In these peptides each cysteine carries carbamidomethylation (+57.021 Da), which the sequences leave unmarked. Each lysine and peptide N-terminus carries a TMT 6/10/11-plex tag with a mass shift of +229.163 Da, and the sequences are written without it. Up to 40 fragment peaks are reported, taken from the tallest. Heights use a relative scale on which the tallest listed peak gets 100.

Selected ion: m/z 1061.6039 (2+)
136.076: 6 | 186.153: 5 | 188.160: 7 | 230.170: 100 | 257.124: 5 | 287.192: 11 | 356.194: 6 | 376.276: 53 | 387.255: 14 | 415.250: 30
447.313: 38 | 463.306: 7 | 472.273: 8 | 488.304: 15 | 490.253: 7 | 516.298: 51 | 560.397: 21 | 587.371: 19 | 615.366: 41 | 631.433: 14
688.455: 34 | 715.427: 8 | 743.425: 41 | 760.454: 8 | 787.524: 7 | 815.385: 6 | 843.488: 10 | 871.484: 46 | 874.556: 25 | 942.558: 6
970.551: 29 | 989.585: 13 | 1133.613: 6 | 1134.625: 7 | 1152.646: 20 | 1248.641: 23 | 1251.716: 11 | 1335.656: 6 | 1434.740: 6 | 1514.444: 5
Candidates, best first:
1. GQTVQQVYN[+0.9840]SVGALAK | 0.99
Formula: C88[13C]8H158N22[15N]2O29
Calculated mass: 2121.1836 Da
Intensity explained: 92%
Residues the ladder does not order: none
Assigned peaks: 136.076 -> Imm-Y, 230.170 -> cleaved tag, 257.124 -> QQ internal, 287.192 -> b1, 356.194 -> VQQ internal, 376.276 -> y1, 387.255 -> a2, 415.250 -> b2, 447.313 -> y2, 488.304 -> a3, 516.298 -> b3, 560.397 -> y3, 587.371 -> a4, 615.366 -> b4, 631.433 -> y4, 688.455 -> y5, 715.427 -> a5, 743.425 -> b5, 787.524 -> y6, 843.488 -> a6, 871.484 -> b6, 874.556 -> y7, 942.558 -> a7, 970.551 -> b7, 989.585 -> y8, 1133.613 -> b8, 1134.625 -> y9-H2O, 1152.646 -> y9, 1248.641 -> b9, 1251.716 -> y10, 1434.740 -> b11

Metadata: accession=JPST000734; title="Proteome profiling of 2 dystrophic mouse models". The origin of the sample is Mus musculus. Sample conditions: strain: C57BL/6 background; material: tibialis anterior muscle; health: mixed: healthy and Duchenne muscular dystrophy models; time: 16 weeks of age; multiplexed genotypes: wild type, mdx, mdx52 (3 mice each). Cleaved with trypsin. How were the spectra acquired? On Q Exactive, using HCD.